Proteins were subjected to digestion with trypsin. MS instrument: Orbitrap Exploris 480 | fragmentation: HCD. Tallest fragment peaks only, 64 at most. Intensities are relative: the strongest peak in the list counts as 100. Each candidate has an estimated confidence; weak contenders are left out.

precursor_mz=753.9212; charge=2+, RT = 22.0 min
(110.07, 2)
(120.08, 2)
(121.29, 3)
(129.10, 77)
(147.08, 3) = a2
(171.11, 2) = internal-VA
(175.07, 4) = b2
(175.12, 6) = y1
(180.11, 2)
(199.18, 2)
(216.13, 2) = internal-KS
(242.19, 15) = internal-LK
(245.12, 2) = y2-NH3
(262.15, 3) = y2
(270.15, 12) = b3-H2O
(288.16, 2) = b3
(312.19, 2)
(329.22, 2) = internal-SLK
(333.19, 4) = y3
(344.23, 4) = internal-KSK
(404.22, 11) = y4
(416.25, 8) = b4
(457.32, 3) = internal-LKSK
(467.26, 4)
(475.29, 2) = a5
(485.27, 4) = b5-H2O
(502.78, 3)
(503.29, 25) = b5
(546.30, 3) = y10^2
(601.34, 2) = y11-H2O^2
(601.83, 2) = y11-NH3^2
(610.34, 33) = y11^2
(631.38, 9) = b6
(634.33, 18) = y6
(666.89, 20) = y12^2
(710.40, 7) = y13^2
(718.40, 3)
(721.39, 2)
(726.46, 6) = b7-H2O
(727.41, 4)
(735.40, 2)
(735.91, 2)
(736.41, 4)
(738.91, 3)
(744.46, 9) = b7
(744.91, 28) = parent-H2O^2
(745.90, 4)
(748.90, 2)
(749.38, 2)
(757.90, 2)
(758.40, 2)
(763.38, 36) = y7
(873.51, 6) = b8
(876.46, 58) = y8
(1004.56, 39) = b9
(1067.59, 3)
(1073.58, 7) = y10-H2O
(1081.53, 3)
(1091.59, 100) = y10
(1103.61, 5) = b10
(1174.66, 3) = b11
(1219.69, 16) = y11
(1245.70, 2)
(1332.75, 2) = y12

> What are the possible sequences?
SSLKSKLEMVAASR
Confidence: 99%

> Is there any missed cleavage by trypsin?
Uncut after K4 and K6; total 2.